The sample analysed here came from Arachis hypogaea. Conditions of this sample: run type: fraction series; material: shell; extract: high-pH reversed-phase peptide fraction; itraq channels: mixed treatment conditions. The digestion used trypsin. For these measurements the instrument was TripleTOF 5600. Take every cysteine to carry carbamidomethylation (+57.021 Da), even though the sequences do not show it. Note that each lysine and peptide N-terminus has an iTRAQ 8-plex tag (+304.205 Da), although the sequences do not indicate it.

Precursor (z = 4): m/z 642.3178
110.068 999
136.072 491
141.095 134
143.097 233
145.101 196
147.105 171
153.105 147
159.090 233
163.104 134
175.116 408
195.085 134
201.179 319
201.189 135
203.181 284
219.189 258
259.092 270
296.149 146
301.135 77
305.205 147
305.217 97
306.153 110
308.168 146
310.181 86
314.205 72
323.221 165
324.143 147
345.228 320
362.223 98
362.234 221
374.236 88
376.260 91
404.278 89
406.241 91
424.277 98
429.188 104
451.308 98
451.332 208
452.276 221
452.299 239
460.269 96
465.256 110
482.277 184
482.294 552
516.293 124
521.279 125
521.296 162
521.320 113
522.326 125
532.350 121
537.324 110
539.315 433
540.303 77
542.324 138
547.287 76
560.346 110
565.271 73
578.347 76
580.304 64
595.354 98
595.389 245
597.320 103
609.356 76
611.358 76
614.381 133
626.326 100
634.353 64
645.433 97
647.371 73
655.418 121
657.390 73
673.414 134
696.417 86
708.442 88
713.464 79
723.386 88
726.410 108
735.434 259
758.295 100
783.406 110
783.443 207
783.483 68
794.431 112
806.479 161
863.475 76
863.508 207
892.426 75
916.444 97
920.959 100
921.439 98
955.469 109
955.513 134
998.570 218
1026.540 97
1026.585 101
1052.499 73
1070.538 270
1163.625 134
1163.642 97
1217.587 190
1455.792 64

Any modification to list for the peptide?
No, none to report.

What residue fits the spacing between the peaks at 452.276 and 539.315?
Observed 87.039, residue mass 87.032, matched to serine (S).

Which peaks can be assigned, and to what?
  175.116 y1
  345.228 y3
  482.277 y4
  726.410 y6
  783.443 y7
  955.469 y9
  1217.587 y11
  452.276 b1
  539.315 b2
  735.434 b4
  806.479 b5
  863.508 b6
  1026.540 b7
  1163.625 b8
  892.426 b13^2
  465.256 y4-NH3
  578.347 y5-NH3
  1052.499 y10-H2O
  521.296 b2-H2O
  998.570 a7
  429.188 internal AGYH
  159.090 imm W

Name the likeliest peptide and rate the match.
FSPVAGYHWFDGDGMIHGLR
Reliability: 0.99